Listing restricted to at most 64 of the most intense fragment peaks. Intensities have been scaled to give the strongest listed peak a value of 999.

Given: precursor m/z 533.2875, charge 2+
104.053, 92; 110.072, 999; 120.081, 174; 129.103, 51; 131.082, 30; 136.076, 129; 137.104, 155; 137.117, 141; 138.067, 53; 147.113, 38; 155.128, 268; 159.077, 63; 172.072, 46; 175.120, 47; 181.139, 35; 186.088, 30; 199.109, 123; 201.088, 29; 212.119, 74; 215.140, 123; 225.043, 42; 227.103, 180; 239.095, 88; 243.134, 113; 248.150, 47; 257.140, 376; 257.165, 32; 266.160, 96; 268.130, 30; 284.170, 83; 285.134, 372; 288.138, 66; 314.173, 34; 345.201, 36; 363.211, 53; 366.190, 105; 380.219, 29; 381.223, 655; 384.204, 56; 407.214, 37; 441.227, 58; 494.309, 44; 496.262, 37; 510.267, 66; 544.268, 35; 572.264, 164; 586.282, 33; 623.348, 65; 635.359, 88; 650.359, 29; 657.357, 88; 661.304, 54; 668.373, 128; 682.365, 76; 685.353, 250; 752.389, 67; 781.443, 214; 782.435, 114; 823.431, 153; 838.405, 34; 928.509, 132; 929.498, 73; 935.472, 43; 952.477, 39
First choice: HFVGMLPEK[+8.0142]
Probability correct: 99%
Close rivals: none
PTMs: a heavy SILAC label on K9
Molecular formula: C43[13C]6H76N10[15N]2O12S
Theoretical neutral mass: 1064.5568 Da
Error: +3.4 ppm
Matched intensity: 67%
Cleavages seen: 8 of 8
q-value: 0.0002
Organism: Homo sapiens
Observed mass: 1064.560 Da
Assigned peaks: 104.05 (immonium M); 110.07 (immonium H); 120.08 (immonium F); 137.12 (y1-H2O); 155.13 (y1); 199.11 (PE-CO internal); 227.10 (PE internal); 257.14 (a2); 266.16 (y2-H2O); 284.17 (y2); 285.13 (b2); 288.14 (VGM internal); 363.21 (y3-H2O); 366.19 (b3-H2O); 381.22 (y3); 384.20 (b3); 441.23 (b4); 494.31 (y4); 544.27 (a5); 572.26 (b5); 657.36 (a6); 682.37 (y6); 685.35 (b6); 781.44 (y7); 928.51 (y8)

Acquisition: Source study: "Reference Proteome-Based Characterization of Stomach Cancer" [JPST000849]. Sample from Homo sapiens. Recorded for this sample: strain: SNU-16; material: cells; health: stomach cancer; fraction: fraction 6. Proteolysis was carried out with trypsin. Instrument: Q Exactive; fragmentation: HCD.